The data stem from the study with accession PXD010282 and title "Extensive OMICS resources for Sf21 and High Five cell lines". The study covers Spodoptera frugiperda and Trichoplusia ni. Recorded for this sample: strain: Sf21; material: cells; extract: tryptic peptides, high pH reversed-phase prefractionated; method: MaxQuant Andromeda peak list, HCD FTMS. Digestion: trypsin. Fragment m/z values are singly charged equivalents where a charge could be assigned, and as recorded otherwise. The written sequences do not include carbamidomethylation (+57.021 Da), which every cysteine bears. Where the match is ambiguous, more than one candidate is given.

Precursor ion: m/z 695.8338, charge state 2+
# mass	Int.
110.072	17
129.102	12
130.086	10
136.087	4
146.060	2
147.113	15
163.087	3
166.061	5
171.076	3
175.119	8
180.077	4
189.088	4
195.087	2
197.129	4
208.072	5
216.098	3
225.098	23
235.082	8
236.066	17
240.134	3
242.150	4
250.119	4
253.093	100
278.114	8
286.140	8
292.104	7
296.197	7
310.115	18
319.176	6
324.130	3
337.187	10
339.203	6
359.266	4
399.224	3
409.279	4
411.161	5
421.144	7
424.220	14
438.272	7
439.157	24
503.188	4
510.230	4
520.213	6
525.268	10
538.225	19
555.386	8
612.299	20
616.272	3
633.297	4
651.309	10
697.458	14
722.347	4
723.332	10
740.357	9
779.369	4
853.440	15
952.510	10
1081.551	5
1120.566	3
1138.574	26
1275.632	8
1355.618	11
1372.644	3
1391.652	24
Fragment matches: y1 +K at 147.113 | y2 +W[Trp->Kynurenin] at 337.187 | y3 +S at 424.220 | y4 +T at 525.268 | y5 +S at 612.299 | y6 +Q at 740.357 | y7 +I at 853.440 | y8 +V at 952.510 | y9 +E at 1081.551 | y10 +G at 1138.574 | y11 +H at 1275.632 | b2 +DH at 253.093 | b3 +G at 310.115 | b4 +E at 439.157 | b5 +V at 538.225 | b6 +I at 651.309 | b7 +Q at 779.369 | y1-H2O at 129.102 | y1-NH3 at 130.086 | y2-H2O at 319.176 | y6-H2O at 722.347 | y6-NH3 at 723.332 | y10-H2O at 1120.566 | b2-H2O at 235.082 | b3-H2O at 292.104 | b4-H2O at 421.144 | b5-H2O at 520.213 | b6-H2O at 633.297 | a2 at 225.098 | a4 at 411.161 | a5 at 510.230 | internal ST-H2O at 171.076 | internal ST at 189.088 | internal HG at 195.087 | internal QS at 216.098 | internal IQ at 242.150 | internal SW[Trp->Kynurenin]-CO at 250.119 | internal SW[Trp->Kynurenin] at 278.114 | internal GEV at 286.140 | internal HGE at 324.130 | internal GEVI at 399.224 | Imm-H at 110.072
Match: DHGEVIQSTSW[Trp->Kynurenin]K - highly likely
Formula: C59H91N17O22; Precursor error: +0.4 ppm; Share of listed intensity explained: 76%; Cleavages seen: 11 of 11; Order not shown by the fragments: none